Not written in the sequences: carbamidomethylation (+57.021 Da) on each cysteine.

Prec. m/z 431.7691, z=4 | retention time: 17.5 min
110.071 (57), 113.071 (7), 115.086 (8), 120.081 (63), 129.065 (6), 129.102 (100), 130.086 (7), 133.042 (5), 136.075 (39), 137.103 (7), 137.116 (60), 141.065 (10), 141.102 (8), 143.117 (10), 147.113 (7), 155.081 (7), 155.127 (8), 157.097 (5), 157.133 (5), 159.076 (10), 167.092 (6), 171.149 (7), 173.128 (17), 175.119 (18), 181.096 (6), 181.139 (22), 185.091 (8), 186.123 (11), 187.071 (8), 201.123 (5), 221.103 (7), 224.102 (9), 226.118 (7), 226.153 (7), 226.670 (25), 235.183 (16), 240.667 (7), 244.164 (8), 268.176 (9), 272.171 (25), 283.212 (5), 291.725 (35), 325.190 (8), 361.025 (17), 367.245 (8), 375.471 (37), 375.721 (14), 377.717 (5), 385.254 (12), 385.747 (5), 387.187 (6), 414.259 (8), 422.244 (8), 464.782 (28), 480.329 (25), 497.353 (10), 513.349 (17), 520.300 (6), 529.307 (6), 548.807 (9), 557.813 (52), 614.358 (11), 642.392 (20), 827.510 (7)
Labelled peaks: 175.119 (y1) | 240.667 (b4-NH3(2+)) | 268.176 (b2-NH3) | 272.171 (y2) | 367.245 (b3-NH3) | 385.254 (y3) | 385.747 (y6(2+)) | 414.259 (y7(2+)) | 464.782 (y8(2+)) | 480.329 (b4-NH3) | 497.353 (b4) | 513.349 (y4) | 520.300 (y9-H2O(2+)) | 529.307 (y9(2+)) | 548.807 (y10-H2O(2+)) | 557.813 (y10(2+)) | 614.358 (y11(2+)) | 642.392 (y5) | 827.510 (y7)
Match: KRVLLGETGKEKLPR [confident]
Intensity explained: 28%
Protein's organism: Homo sapiens
Measured neutral mass: 1723.047 Da

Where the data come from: The sample derives from Homo sapiens. The study asks whether the androgen dihydrotestosterone changes the proteome of primary human proximal tubular epithelial cells, compared with estradiol and control treatment. Proteomes were quantified with a spike-in SILAC standard in 4 independent experiments, and each sample was fractionated before LC-MS. Sample details: material: primary proximal tubular epithelial cells; method: SILAC spike-in (heavy reference), Q Exactive. Acquired with HCD fragmentation.